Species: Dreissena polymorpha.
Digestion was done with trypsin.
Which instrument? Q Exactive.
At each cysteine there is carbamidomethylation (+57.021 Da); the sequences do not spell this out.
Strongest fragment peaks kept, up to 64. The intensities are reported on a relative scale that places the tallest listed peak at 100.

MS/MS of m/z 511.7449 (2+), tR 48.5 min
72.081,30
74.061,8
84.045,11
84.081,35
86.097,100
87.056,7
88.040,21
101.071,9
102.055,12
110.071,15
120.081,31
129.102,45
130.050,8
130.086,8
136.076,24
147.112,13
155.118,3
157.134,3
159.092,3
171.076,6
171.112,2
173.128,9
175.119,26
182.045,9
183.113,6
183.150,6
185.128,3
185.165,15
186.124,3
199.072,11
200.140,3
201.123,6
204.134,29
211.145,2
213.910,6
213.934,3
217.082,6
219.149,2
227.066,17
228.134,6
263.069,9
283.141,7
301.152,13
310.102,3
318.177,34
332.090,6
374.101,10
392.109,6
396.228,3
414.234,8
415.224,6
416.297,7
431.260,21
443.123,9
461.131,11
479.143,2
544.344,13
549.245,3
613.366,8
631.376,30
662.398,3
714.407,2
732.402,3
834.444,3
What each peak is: 147.11: y1+ +K; 204.13: y2+ +G; 318.18: y3+ +N; 431.26: y4+ +L; 544.34: y5+ +L; 631.38: y6+ +S; 130.05: b1+ +[Acetyl]-S; 392.11: b3+ +DM[Oxidation]; 479.14: b4+ +S; 129.10: y1-H2O+; 130.09: y1-NH3+; 186.12: y2-H2O+; 301.15: y3-NH3+; 414.23: y4-NH3+; 613.37: y6-H2O+; 227.07: b2-H2O+; 374.10: b3-H2O+; 461.13: b4-H2O+; 102.06: a1+; 217.08: a2+; 173.13: internal SL-CO; 183.11: internal SL-H2O; 200.14: internal LN-CO; 201.12: internal SL; 228.13: internal LN; 263.07: internal DM[Oxidation]; 84.08: Imm-K-NH3; 86.10: Imm-L/I; 87.06: Imm-N; 88.04: Imm-D
Possible sequences:
#1 [Acetyl]-SDM[Oxidation]SLLNGK	almost certain
Modified residues: acetylation on the N-terminus and oxidation on M3 | Molecular formula: C41H71N11O17S | Theoretical neutral mass: 1021.4750 Da | Matched intensity: 64% | Bond coverage: 7 of 8 | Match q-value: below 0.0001 | Precursor neutral mass: 1021.475 Da